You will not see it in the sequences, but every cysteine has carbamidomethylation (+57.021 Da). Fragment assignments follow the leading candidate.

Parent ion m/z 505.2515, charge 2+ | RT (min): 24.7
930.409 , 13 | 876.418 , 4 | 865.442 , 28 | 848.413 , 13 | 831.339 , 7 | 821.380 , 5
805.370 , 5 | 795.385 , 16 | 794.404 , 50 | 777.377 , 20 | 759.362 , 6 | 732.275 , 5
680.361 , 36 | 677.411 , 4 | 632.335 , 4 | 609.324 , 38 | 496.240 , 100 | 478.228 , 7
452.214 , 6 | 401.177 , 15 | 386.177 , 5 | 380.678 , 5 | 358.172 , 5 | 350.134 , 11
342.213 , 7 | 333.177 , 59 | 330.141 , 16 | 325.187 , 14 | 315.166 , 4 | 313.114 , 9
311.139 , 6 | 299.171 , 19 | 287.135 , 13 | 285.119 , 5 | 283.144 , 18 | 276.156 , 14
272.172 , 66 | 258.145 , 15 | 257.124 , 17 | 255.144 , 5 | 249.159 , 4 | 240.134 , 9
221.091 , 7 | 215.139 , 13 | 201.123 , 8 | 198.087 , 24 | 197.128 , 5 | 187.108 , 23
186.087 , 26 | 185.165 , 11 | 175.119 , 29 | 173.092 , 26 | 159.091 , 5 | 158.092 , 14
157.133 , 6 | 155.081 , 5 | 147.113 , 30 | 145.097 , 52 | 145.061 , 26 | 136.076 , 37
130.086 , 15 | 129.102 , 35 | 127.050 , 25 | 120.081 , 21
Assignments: y1-H2O at 129.102 | y1-NH3 at 130.086 | immonium Y at 136.076 | b1 at 145.061 | y1 at 147.113 | int(AN-CO) at 158.092 | int(AN) at 186.087 | b2-H2O at 198.087 | int(YG) at 221.091 | int(ANA) at 257.124 | y2-H2O at 258.145 | y2 at 276.156 | int(NAI) at 299.171 | b3-NH3 at 313.114 | y3-H2O at 315.166 | b3 at 330.141 | y3 at 333.177 | int(YGE) at 350.134 | b4 at 401.177 | y4-H2O at 478.228 | y4 at 496.240 | y5 at 609.324 | y6 at 680.361 | y7-NH3 at 777.377 | y7 at 794.404 | y8-NH3 at 848.413 | y8 at 865.442
Best candidate: [Carbamyl]-TANAIYGEK
Probability correct: 0.99
Chemical formula: C43H68N12O16 | Backbone bonds with an ion: 8 of 8 | Protein match: Serpin B10 (SERPINB10, P48595) | Organism: Homo sapiens

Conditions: The sample material stems from Homo sapiens. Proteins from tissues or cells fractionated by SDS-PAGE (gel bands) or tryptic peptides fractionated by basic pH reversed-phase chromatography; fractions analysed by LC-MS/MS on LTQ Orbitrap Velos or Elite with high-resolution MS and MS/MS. The sample: clinical group: histologically normal; time: adult; material: monocytes; extract: basic reversed-phase peptide fractionation; method: basic reversed-phase fractionation, LTQ Orbitrap Elite; fraction: 14. Protease: trypsin. These are HCD spectra.